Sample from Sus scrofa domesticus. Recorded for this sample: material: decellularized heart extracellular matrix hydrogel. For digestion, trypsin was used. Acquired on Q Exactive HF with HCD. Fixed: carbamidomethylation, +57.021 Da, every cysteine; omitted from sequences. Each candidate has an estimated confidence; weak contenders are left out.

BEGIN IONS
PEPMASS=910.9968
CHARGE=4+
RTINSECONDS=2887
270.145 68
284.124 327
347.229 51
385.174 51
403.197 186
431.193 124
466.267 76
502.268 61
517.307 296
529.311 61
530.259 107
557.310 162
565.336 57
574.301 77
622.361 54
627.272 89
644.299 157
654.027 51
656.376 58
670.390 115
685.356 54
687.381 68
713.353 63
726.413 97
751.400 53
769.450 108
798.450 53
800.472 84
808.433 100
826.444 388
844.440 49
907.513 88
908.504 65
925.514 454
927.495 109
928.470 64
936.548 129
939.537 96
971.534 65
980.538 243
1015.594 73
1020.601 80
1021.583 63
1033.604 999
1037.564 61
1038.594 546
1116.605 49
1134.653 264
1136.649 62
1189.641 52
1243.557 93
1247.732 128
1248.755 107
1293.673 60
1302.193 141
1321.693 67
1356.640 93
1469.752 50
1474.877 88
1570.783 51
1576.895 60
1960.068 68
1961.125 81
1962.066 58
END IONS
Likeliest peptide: VPATPVGFGVIPEGFVNPGETTGGLLTPPLHEILSK
Confidence: good
Mods: none
Elemental formula: C169H266N40O49
Theoretical neutral mass: 3639.9552 Da
Order taken from the database: V1-P5, F8-G9, P12-G14, F15-V16, P18-T22, G23-L25, P29-L30, H31-I33, L34-K36
Matched peaks: 270.145 internal PAT, 284.124 internal PEG, 347.229 y3, 385.174 internal PGET, 431.193 internal PEGF, 466.267 b5, 517.307 y9++, 530.259 internal PEGFV, 557.310 internal PVGFGV, 565.336 b6, 574.301 internal PPLHE, 622.361 b7, 654.027 y19+++, 687.381 internal PPLHEI, 726.413 y6, 751.400 b8-H2O, 798.450 a9, 808.433 b9-H2O, 826.444 b9, 907.513 b10-H2O, 925.514 b10, 936.548 y8, 971.534 y19-H2O++, 980.538 y19++, 1015.594 y9-H2O, 1020.601 b11-H2O, 1033.604 y9, 1037.564 y20++, 1038.594 b11, 1134.653 y10, 1247.732 y11, 1293.673 y25-NH3++, 1302.193 y25++, 1321.693 b14, 1474.877 y14, 1960.068 y19